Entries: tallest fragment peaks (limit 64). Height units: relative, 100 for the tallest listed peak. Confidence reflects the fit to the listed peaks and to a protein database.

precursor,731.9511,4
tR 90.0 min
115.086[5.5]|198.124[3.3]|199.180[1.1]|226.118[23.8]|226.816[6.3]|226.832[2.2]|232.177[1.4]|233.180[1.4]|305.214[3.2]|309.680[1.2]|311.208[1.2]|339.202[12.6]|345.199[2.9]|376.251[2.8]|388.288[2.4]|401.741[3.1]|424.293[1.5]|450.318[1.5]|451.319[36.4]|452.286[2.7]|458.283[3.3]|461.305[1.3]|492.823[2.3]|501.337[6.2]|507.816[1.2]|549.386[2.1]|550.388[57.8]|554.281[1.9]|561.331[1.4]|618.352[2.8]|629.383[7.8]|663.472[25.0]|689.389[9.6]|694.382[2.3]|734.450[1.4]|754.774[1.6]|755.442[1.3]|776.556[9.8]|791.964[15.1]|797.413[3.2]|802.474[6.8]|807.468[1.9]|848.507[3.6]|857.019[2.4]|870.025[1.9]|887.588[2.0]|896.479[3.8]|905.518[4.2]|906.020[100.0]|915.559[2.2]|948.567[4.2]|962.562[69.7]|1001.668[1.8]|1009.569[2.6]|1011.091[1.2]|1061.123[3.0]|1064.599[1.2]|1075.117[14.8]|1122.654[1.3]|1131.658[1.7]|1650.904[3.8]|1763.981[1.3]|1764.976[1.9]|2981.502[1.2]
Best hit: [+304.2071]-AGGAGALLVSRPLDIDLPQLIVK[+304.2071], 99%
Error: +1.1 ppm | Intensity explained: 84% | Cleavages seen: 17 of 22
Identified fragments: {"int. PQ-CO": 198.124, "int. PQ": 226.118, "whole tag": 305.214, "int. LPQ": 339.202, "b(1)": 376.251, "y(1)": 451.319, "int. LPQL": 452.286, "y(6)-NH3^2+": 492.823, "y(6)^2+": 501.337, "y(2)": 550.388, "int. PLDID": 554.281, "b(4)": 561.331, "b(5)": 618.352, "b(11)^2+": 629.383, "y(3)": 663.472, "b(6)": 689.389, "b(13)^2+": 734.450, "y(4)": 776.556, "b(14)^2+": 791.964, "b(7)": 802.474, "b(15)^2+": 848.507, "y(5)-NH3": 887.588, "b(16)^2+": 906.020, "b(8)": 915.559, "b(17)^2+": 962.562, "y(6)": 1001.668, "b(18)^2+": 1011.091, "b(19)^2+": 1075.117, "b(20)-H2O^2+": 1122.654, "b(20)^2+": 1131.658}

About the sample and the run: The proteins were cleaved with trypsin. Instrument for these spectra: Orbitrap Fusion Lumos.